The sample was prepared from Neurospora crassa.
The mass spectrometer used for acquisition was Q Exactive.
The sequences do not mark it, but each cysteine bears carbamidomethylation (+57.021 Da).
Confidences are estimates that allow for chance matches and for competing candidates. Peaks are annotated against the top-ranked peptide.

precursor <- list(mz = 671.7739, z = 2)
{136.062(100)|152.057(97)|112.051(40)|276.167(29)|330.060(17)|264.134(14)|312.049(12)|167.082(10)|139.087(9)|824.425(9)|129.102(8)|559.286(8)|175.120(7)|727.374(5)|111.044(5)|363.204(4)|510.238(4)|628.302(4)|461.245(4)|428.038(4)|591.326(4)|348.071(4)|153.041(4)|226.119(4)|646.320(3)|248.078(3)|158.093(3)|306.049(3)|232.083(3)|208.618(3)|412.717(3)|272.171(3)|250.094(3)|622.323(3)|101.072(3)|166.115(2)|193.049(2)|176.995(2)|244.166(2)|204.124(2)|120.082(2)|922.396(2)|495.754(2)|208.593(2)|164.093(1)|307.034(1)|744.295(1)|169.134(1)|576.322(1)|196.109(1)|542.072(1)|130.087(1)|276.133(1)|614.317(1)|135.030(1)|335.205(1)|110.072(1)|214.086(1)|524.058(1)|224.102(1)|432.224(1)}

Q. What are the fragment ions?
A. 175.120 is y1, 276.167 is y2, 559.286 is y5, 922.396 is y8, 510.238 is y9²⁺, 158.093 is y1-NH3, 628.302 is y6-H3PO4, 727.374 is y7-H3PO4, 824.425 is y8-H3PO4, 412.717 is y8-H3PO4²⁺, 461.245 is y9-H3PO4²⁺, 139.087 is b2-H2O, 226.119 is b3-H3PO4, 129.102 is a2

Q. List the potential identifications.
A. VGS[Phospho]PPVS[Phospho]PADTR - 0.99

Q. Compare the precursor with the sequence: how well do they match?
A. The m/z should be 671.7756 in theory, so the error is -2.6 ppm.

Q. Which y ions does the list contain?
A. y1, y2, y5, y8 and y9.

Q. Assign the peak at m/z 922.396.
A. m/z 922.396 is y8: the last 8 residues (PVSPADTR), charge 1+.